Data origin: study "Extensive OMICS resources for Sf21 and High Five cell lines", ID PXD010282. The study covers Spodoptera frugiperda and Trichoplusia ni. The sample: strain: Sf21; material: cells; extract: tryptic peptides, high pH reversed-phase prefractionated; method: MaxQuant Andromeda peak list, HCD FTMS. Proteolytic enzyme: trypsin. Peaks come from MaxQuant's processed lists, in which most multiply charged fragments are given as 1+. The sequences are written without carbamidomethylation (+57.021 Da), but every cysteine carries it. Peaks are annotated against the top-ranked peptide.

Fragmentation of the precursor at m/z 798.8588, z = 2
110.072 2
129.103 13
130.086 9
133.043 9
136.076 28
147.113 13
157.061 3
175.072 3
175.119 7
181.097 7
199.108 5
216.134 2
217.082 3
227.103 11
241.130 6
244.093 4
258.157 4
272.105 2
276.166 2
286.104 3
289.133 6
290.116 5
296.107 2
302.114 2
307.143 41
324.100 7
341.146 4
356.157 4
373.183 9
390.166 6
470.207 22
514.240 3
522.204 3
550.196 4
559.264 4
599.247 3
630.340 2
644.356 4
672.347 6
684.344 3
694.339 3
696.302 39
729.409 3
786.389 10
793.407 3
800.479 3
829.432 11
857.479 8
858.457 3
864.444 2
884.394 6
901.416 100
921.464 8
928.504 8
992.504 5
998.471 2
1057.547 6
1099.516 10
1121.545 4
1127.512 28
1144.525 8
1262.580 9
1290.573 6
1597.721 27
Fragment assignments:
129.10,y1-H2O
130.09,y1-NH3
133.04,Imm-C(cam)
136.08,Imm-Y
147.11,y1
199.11,internal-PE-CO
227.10,internal-PE
241.13,b2-NH3
258.16,b2
289.13,y2-H2O
290.12,y2-NH3
296.11,internal-YC-CO
302.11,internal-DW
307.14,y2
324.10,internal-YC
356.16,b3-NH3
373.18,b3
390.17,internal-PEY
470.21,y3
550.20,internal-PEYC
559.26,b4
599.25,y4
672.35,b5
696.30,y5
786.39,b6
884.39,b7-NH3
901.42,b7
998.47,b8
1099.52,a9
1127.51,b9
1262.58,a10
1290.57,b10
Candidates, best first:
* TRDWLNDPEYCK (confidence 0.99)
Modifications: only the fixed ones | Monoisotopic mass: 1595.7038 Da | Bonds covered: 10 of 11 | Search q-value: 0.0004 | Neutral mass: 1595.703 Da | Order not fixed by the main ion series: T1-R2